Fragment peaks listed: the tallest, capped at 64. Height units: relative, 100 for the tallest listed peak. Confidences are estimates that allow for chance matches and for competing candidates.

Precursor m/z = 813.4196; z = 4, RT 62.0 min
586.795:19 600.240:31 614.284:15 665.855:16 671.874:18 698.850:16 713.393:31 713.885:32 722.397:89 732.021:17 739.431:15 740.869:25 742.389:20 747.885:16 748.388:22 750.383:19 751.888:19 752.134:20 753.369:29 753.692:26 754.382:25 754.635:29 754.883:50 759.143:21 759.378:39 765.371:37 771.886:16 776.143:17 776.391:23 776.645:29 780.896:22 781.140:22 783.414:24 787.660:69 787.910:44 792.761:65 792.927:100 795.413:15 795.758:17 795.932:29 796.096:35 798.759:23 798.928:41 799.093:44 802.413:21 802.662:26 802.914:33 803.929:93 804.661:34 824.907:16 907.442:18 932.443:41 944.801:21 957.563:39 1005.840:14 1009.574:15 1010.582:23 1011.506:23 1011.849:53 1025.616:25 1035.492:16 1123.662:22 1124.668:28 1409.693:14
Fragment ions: b28+++ 13C = 1011.849, b17++ = 932.443, y9 = 957.563, b21+++ = 765.371, y15++ 13C = 802.914, b7 = 783.414, b28+++ = 1011.506, y15++ = 802.413, b26+++ = 944.801, y14++ = 751.888
ID: TPGTRNRSVSDFSELTDKNSTPEKALTVSL
Confidence: about even, 60%
Other contenders: none found
Neutral mass: 3249.649 Da

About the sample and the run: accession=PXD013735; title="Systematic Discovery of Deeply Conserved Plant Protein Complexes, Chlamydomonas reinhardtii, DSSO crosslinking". Sample source (organism): Chlamydomonas reinhardtii. Experimental condition: run type: fraction series; strain: UTEX 90; material: whole-cell native extract; treatment: DSSO crosslinking (0.5 mM, 1 hour); extract: size exclusion chromatography fraction of native extract; fraction: SEC fraction 6. The digestion used chymotrypsin. MS instrument: Orbitrap Fusion Lumos | fragmentation: CID.